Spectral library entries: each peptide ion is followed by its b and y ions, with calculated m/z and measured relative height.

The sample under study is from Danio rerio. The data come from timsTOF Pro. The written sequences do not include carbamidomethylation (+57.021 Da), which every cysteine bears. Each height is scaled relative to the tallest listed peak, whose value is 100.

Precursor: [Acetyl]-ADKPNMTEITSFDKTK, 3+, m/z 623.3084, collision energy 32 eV
248.160 38 y2
350.160 43 b6++
357.177 32 b3
363.195 37 y6++
376.255 85 y3
400.684 41 b7++
413.719 21 y7++
454.230 9 b4
465.205 50 b8++
470.261 45 y8++
491.282 44 y4
521.747 46 b9++
534.782 20 y9++
568.273 79 b5
572.271 33 b10++
615.787 21 b11++
638.351 54 y5
689.321 7 b12++
699.313 19 b6
707.848 53 y12++
725.383 100 y6
756.374 37 y13++
800.361 16 b7
820.422 24 y14++
826.430 37 y7
929.403 29 b8
939.515 37 y8
1042.487 21 b9
1068.557 9 y9
1230.567 24 b11

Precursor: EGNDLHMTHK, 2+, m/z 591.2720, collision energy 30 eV
284.172 46 y2
301.114 100 b3
385.219 16 y3
416.141 35 b4
516.260 65 y4
529.225 40 b5
653.319 58 y5
666.284 86 b6
766.403 68 y6
797.325 44 b7
881.430 33 y7
898.372 75 b8
1035.431 19 b9
1052.494 16 y9

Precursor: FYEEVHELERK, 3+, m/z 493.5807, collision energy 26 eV
303.214 36 y2
311.139 21 b2
406.225 44 y6++
432.257 6 y3
440.182 15 b3
455.759 31 y7++
467.701 61 b7++
520.280 54 y8++
545.341 36 y4
569.224 27 b4
584.801 19 y9++
666.333 8 y10++
666.815 88 b10++
668.293 26 b5
674.383 100 y5
811.442 29 y6
910.510 8 y7
1039.553 6 y8